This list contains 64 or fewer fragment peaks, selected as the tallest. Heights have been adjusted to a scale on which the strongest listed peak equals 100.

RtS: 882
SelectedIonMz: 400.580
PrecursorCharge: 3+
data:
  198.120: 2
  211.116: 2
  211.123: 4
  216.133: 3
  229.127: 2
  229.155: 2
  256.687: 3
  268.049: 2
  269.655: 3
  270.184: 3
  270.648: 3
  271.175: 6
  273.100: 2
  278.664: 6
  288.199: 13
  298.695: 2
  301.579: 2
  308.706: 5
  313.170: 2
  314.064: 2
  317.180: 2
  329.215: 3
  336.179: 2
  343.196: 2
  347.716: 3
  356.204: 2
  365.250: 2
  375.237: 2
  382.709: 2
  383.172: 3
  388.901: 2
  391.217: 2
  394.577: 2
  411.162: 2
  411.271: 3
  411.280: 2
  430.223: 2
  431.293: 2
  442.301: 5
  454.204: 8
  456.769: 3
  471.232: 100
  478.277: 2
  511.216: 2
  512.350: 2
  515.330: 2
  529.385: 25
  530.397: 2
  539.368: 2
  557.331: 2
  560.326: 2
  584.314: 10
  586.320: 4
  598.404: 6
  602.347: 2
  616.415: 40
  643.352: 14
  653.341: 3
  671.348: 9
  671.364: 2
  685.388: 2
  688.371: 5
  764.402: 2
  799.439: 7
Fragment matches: 288.199 (y2); 529.385 (y4); 616.415 (y5); 308.706 (y5(2+)); 365.250 (y6(2+)); 356.204 (b3); 471.232 (b4); 584.314 (b5); 671.348 (b6); 336.179 (b6(2+)); 799.439 (b7); 456.769 (b8(2+)); 271.175 (y2-NH3); 512.350 (y4-NH3); 598.404 (y5-H2O); 478.277 (y8-NH3(2+)); 211.116 (b2-NH3); 454.204 (b4-NH3); 653.341 (b6-H2O); 391.217 (b7-H2O(2+)); 643.352 (a6); 394.577 (precursor-H2O(3+)); 216.133 (internal SK); 442.301 (internal LSKI)
Sequence: ARQDLSKILR
Certainty: firm, 99%
Modifications: none
Molecular formula: C51H94N18O15
Calculated monoisotopic mass: 1198.7146 Da
Explained intensity: 75%
Cleavages seen: 6 of 9
Protein: Protein FAM98A (Fam98a, Q3TJZ6)
Protein positions: 271-280
Organism: Mus musculus
Residues whose order the peaks leave open: A1-Q3, L9-R10

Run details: The sample derives from Mus musculus. Sample conditions: material: kidney; extract: endogenous peptide extract. The peptides were measured without protease digestion. The measurements were made on timsTOF HT.